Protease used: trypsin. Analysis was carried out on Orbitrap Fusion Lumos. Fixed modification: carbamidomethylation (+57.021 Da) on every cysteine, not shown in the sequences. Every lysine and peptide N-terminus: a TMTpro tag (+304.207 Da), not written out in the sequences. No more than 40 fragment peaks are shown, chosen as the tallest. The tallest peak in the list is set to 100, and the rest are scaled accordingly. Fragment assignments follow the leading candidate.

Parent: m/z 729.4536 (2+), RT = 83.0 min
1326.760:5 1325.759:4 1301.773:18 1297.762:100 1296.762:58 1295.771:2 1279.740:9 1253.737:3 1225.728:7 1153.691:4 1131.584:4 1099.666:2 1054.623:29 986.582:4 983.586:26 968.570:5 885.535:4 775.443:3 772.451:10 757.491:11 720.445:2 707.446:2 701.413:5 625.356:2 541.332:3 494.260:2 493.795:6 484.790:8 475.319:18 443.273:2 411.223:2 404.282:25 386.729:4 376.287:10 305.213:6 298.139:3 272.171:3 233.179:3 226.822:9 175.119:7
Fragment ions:
mz,ion
175.119,y1 +R
757.491,y7
983.586,y9 +PE
1054.623,y10 +A
404.282,b1 +V
475.319,b2 +A
701.413,b4 +PE
772.451,b5 +A
885.535,b6 +L
986.582,b7 +T
1099.666,b8 +L
968.570,b7-H2O
376.287,a1
720.445,parent-H2O 2+
298.139,int APE
411.223,int PEAL
625.356,int PEALTL
305.213,intact tag
Call: VAPEALTLLAR
Conf.: confident
Calculated mass: 1456.8938 Da; Share of listed intensity explained: 40%; Bonds covered: 8 of 10